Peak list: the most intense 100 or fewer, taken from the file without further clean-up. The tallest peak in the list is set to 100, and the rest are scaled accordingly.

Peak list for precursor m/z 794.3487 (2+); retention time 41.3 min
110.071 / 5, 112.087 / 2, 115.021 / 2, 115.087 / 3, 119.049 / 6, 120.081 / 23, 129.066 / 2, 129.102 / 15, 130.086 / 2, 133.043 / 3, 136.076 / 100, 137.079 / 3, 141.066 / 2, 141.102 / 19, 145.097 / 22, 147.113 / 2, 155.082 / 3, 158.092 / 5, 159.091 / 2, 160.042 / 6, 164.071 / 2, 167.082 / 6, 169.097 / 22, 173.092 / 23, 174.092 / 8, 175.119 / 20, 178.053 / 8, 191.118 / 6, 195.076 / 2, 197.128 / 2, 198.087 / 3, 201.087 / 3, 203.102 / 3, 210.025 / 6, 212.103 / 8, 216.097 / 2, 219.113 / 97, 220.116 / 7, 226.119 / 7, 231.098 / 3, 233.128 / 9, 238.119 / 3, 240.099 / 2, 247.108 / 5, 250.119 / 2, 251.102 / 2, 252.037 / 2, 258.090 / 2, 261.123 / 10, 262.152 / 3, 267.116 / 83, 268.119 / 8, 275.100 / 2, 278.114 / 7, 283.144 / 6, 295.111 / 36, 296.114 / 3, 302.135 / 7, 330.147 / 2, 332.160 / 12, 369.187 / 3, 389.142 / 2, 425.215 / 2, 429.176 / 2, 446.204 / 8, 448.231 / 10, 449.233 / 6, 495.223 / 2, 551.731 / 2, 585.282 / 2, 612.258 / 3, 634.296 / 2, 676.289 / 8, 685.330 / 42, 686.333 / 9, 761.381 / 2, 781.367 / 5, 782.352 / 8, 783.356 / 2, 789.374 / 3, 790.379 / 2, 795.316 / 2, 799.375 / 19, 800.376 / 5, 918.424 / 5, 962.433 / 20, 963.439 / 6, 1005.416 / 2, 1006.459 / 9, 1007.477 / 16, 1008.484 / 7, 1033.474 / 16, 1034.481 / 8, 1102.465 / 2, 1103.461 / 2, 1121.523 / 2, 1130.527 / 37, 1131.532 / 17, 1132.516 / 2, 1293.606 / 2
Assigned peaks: 175.119 = y1; 425.215 = y3; 685.330 = y5; 799.375 = y6; 962.433 = y7; 1033.474 = y8; 1130.527 = y9; 295.111 = b2; 158.092 = y1-NH3; 781.367 = y6-H2O; 782.352 = y6-NH3; 267.116 = a2; 141.102 = int. PA-CO; 169.097 = int. PA; 212.103 = int. NP; 233.128 = int. YP-CO; 250.119 = int. YN-CO; 251.102 = int. YS; 261.123 = int. YP; 278.114 = int. YN; 332.160 = int. YPA; 446.204 = int. PAYN; 495.223 = int. YPAY; 112.087 = immonium R-NH3; 136.076 = immonium Y; 137.079 = immonium Y iso1; 268.119 = a2 iso1; 296.114 = b2 iso1; 686.333 = y5 iso1; 783.356 = y6-NH3 iso1; 800.376 = y6 iso1; 963.439 = y7 iso1; 1034.481 = y8 iso1; 1131.532 = y9 iso1
ID: YMYPAYNPYSYR
Estimated confidence: near certain
Mods: none
Elemental formula: C76H98N16O20S
Monoisotopic mass: 1586.6864 Da
Precursor error: -2.2 ppm
Bond coverage: 8 of 11
Neutral mass: 1586.683 Da
Residues whose order the peaks leave open: Y1-M2, P8-Y9, S10-Y11

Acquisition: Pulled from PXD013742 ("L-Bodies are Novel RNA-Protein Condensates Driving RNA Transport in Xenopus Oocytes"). Origin (species): Xenopus laevis. The sample: material: oocyte lysate, cross-linked, size-exclusion void-volume fractions; time: stage II oocyte. Digestion: trypsin. Instrument of acquisition: Q Exactive.